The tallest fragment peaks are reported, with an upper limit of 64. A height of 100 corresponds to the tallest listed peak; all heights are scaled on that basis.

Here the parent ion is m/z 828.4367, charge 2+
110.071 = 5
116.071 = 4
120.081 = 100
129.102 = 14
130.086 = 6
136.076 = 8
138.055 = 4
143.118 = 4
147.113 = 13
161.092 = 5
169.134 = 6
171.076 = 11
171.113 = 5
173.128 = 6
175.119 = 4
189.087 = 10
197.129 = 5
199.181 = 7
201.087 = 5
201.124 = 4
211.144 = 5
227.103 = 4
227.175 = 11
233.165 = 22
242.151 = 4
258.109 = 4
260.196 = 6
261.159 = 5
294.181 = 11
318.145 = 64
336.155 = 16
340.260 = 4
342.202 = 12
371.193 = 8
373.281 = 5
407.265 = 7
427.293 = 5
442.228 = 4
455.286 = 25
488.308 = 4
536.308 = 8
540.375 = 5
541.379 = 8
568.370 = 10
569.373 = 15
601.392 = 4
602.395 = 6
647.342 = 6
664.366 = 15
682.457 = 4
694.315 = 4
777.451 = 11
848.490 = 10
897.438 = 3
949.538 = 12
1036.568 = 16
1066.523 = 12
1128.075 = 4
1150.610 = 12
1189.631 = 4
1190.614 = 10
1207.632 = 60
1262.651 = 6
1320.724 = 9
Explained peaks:
147.113 → y(1)
294.181 → y(2)
407.265 → y(3)
536.308 → y(4)
664.366 → y(5)
777.451 → y(6)
848.490 → y(7)
949.538 → y(8)
1036.568 → y(9)
1150.610 → y(10)
1207.632 → y(11)
1320.724 → y(12)
189.087 → b(2)
336.155 → b(3)
129.102 → y(1)-H2O
130.086 → y(1)-NH3
647.342 → y(5)-NH3
1189.631 → y(11)-H2O
1190.614 → y(11)-NH3
171.076 → b(2)-H2O
318.145 → b(3)-H2O
161.092 → a(2)
143.118 → int(IG-CO)
171.113 → int(IG)
233.165 → int(FI-CO)
242.151 → int(IQ)
258.109 → int(QE)
261.159 → int(FI)
371.193 → int(IQE)
442.228 → int(AIQE)
120.081 → imm. F
Rank 1: STFIGNSTAIQELFK
Estimated confidence: 0.99
Next best: none found
Molecular formula: C75H118N18O24; Calculated monoisotopic mass: 1654.8566 Da; Explained intensity: 69%; Protein: Tubulin beta-3 chain (TUBB3, Q2T9S0); Position in protein: 365-379; Specificity: one end was not made by the enzyme

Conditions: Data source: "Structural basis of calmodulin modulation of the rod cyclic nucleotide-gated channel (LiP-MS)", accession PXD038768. The sample is from Bos taurus. Conditions of this sample: material: rod outer segment membranes. Proteins were digested with trypsin. Run on Orbitrap Exploris 480, fragmented with HCD.